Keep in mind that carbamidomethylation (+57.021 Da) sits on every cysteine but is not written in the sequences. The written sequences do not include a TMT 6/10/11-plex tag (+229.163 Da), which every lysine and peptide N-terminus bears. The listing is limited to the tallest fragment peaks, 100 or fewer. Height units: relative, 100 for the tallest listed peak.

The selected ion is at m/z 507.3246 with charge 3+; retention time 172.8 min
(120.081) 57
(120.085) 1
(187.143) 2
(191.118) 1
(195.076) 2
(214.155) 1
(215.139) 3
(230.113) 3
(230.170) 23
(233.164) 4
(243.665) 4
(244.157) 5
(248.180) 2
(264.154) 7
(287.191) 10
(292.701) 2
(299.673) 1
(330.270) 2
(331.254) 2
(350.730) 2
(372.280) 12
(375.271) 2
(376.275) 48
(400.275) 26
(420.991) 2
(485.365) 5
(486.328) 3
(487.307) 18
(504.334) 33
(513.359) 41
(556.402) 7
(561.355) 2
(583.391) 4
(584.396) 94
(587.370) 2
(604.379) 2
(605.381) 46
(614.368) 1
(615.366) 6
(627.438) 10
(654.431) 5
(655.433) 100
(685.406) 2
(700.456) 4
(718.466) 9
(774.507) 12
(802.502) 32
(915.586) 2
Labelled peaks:
mz,ion
120.081,immonium F
187.143,int LT-CO
215.139,int LT
230.113,int TQ
230.170,cleaved tag
244.157,y2-NH3++
287.191,b1
350.730,y4-H2O++
372.280,a2
376.275,y1
400.275,b2
485.365,a3
487.307,y2-NH3
504.334,y2
513.359,b3
556.402,a4
584.396,b4
587.370,y3-H2O
605.381,y3
627.438,a5
655.433,b5
700.456,y4-H2O
718.466,y4
774.507,a6
802.502,b6
915.586,b7
Assignment: GILAAFLTQK
Confidence: 99%
Not ruled out: nothing close
PTMs: only the fixed ones
Monoisotopic mass: 1518.9539 Da
Error: -1.3 ppm
Share of listed intensity explained: 91%
Protein: UDP-glucose:glycoprotein glucosyltransferase 2 (UGGT2, Q9NYU1)
Location: 793-802
Neutral mass: 1518.952 Da
Order not shown by the fragments: none

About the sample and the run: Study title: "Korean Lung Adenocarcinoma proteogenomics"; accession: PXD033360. The sample derives from Homo sapiens. Conditions of this sample: material: lung tissue; clinical group: never-smoker lung adenocarcinoma without EGFR or ALK alteration; extract: tryptic peptides, high-pH reversed-phase fraction, global proteome; fraction: 19. Protease for the digest: trypsin. Note that the data were acquired on Q Exactive with HCD fragmentation.